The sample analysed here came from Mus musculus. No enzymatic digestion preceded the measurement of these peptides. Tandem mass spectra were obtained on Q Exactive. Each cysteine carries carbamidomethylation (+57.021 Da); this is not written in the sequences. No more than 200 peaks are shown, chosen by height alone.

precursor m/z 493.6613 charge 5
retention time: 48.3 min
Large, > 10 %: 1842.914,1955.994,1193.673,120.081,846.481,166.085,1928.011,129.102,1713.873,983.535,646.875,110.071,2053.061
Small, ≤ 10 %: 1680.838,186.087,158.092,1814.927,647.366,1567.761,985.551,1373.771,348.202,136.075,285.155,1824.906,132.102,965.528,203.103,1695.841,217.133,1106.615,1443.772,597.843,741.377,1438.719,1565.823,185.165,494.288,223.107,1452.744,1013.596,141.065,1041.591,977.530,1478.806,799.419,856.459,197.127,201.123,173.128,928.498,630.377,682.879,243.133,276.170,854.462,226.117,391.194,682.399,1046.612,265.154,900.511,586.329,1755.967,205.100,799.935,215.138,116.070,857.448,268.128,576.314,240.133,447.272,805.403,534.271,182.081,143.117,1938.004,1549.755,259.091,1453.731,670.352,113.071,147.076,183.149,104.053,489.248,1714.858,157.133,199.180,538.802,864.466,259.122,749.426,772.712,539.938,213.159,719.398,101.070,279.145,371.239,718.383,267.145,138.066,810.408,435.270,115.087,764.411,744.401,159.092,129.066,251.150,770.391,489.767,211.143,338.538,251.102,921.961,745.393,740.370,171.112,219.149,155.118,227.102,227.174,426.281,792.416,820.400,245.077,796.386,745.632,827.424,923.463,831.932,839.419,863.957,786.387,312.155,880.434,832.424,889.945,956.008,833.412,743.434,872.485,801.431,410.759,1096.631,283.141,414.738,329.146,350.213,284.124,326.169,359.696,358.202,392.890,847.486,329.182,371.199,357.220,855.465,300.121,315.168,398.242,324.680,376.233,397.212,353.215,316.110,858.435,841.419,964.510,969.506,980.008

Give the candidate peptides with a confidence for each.
  FKDVRPPHVKADHADEIPFVF, 0.99

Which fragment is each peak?
mz,ion
166.085,y1
265.154,y2
276.170,b2
391.194,b3
977.530,b8
538.802,b9(2+)
764.411,b13(2+)
799.935,b14(2+)
1713.873,b15
857.448,b15(2+)
1842.914,b16
921.961,b16(2+)
1955.994,b17
2053.061,b18
315.168,b5-NH3(2+)
1824.906,b16-H2O
1938.004,b17-H2O
969.506,b17-H2O(2+)
1814.927,a16
1928.011,a17
183.149,internal IP-CO
211.143,internal IP
215.138,internal EI-CO
243.133,internal EI
245.077,internal DE
110.071,immonium H
120.081,immonium F